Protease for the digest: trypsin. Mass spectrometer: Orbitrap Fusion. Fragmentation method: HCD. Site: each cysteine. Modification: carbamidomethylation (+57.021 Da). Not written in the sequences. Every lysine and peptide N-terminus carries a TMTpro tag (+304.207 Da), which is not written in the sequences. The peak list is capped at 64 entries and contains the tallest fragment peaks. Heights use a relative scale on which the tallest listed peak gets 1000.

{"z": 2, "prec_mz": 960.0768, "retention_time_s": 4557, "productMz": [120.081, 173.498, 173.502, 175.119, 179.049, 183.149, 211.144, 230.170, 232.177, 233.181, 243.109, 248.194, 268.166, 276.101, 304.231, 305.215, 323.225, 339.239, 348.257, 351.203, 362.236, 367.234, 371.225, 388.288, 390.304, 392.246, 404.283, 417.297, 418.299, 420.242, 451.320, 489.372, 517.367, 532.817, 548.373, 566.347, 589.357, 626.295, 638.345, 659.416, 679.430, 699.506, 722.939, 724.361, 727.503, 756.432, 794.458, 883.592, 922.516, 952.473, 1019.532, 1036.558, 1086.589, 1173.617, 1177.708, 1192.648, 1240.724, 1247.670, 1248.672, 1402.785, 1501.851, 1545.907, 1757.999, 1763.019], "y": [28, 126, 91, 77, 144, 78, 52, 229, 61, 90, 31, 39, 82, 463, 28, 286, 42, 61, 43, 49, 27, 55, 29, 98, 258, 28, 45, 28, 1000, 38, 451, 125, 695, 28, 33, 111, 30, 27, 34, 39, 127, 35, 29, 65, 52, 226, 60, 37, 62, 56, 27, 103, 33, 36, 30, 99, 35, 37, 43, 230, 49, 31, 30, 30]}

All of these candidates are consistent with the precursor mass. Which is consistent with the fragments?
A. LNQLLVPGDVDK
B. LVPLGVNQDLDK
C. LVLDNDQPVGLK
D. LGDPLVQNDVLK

The answer is B.

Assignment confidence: almost certain
Labelled peaks:
451.320 y1
566.347 y2
679.430 y3
794.458 y4
922.516 y5
1036.558 y6
1192.648 y8
1402.785 y10
1501.851 y11
418.299 b1
517.367 b2
727.503 b4
883.592 b6
1240.724 b9
1019.532 y6-NH3
390.304 a1
489.372 a2
699.506 a4
183.149 int. PL-CO
211.144 int. PL
243.109 int. NQ
268.166 int. PLG
367.234 int. VPLG
305.215 intact tag